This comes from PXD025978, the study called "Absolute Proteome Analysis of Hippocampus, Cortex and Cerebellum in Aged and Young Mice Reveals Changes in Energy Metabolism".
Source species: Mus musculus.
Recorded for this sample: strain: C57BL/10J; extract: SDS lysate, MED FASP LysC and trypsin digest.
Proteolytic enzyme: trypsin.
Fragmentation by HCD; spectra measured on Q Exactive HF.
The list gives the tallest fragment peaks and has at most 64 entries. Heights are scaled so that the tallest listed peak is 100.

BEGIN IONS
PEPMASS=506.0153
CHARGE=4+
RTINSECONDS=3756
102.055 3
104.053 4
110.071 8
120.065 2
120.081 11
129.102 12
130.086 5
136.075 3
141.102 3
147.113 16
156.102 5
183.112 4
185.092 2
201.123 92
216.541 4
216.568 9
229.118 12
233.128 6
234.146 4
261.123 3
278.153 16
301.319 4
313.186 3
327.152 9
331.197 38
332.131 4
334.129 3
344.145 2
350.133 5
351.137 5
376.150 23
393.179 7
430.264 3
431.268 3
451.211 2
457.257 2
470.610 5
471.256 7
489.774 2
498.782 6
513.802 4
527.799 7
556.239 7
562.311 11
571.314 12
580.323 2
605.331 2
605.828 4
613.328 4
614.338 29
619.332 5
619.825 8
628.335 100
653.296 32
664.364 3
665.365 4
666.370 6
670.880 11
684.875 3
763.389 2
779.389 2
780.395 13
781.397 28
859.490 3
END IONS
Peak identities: 147.113 y1; 278.153 y2; 393.179 y3; 556.239 y4; 653.296 y5; 327.152 y5(2+); 471.256 b8(2+); 527.799 b9(2+); 571.314 b10(2+); 628.335 b11(2+); 684.875 b12(2+); 129.102 y1-H2O; 130.086 y1-NH3; 261.123 y2-NH3; 376.150 y3-NH3; 562.311 b10-H2O(2+); 619.332 b11-H2O(2+); 619.825 b11-NH3(2+); 183.112 int IS-H2O; 201.123 int IS; 104.053 Imm-M; 120.081 Imm-F; 136.075 Imm-Y
ID: GPNRNRVFISNIPYDMK - 0.99
Molecular formula: C89H141N27O25S
Theoretical neutral mass: 2020.0313 Da
Mass error: +0.4 ppm
Bond coverage: 9 of 16
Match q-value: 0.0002
Species: Mus musculus
Observed mass: 2020.032 Da